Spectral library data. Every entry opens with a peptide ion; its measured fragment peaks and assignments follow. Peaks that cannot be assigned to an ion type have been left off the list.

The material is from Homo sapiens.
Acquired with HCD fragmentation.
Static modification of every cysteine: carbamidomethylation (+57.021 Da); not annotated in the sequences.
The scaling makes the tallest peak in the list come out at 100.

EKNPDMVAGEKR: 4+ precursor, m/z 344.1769
102.055, 26 = a1
104.053, 39 = immonium M
171.113, 38 = int(VA)
175.119, 33 = y1
203.121, 46 = int(MV-CO)
213.087, 14 = int(PD)
228.134, 16 = int(VAG)
231.116, 17 = int(MV)
240.134, 44 = b2-H2O
245.143, 15 = y4(2+)
280.661, 74 = y5(2+)
303.214, 19 = y2
330.195, 46 = y6(2+)
334.839, 47 = y9(3+)
354.176, 40 = b3-H2O
395.715, 44 = y7(2+)
434.204, 14 = b8-H2O(2+)
453.229, 20 = y8(2+)
489.278, 54 = y4
560.315, 100 = y5
566.257, 12 = b5-H2O
659.382, 22 = y6
Confidence: 99%